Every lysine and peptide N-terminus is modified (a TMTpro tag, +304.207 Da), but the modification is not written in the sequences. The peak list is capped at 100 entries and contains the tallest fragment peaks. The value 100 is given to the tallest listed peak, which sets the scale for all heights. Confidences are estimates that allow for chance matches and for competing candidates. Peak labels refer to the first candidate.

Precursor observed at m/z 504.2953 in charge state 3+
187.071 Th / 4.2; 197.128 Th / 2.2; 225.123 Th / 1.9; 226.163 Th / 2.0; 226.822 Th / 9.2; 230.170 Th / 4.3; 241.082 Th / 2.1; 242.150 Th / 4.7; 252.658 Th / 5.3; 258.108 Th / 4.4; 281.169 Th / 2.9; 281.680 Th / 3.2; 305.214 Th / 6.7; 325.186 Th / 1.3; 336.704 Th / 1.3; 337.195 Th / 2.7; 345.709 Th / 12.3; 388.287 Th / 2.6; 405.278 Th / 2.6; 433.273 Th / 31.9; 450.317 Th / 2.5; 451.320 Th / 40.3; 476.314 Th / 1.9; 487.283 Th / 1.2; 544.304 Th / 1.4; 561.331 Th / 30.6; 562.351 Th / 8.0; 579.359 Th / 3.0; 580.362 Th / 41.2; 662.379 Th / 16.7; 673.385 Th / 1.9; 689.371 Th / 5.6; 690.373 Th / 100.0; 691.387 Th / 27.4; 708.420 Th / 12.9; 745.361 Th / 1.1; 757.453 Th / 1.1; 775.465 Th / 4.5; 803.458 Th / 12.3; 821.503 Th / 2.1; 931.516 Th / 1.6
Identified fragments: y1+ +K 451.320; y1++ 226.163; y2+ +E 580.362; y3+ +Q 708.420; y4+ +L 821.503; b1+ +Q 433.273; b3+ +AG 561.331; b4+ +E 690.373; b5+ +L 803.458; b6+ +Q 931.516; y2-H2O+ 562.351; y2-H2O++ 281.680; y3-NH3+ 691.387; y3-H2O++ 345.709; b2-NH3+ 487.283; b3-NH3+ 544.304; a1+ 405.278; a2+ 476.314; a4+ 662.379; a5+ 775.465; GE internal 187.071; LQ internal 242.150; QE internal 258.108; cleaved tag 305.214
Peptide candidates:
  QAGELQEK	99%
Intensity explained: 88%; Bond coverage: 6 of 7; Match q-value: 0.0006; Order not fixed by the main ion series: A2-G3

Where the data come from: The protein sample was treated with trypsin for digestion. Instrument used: Orbitrap Fusion Lumos.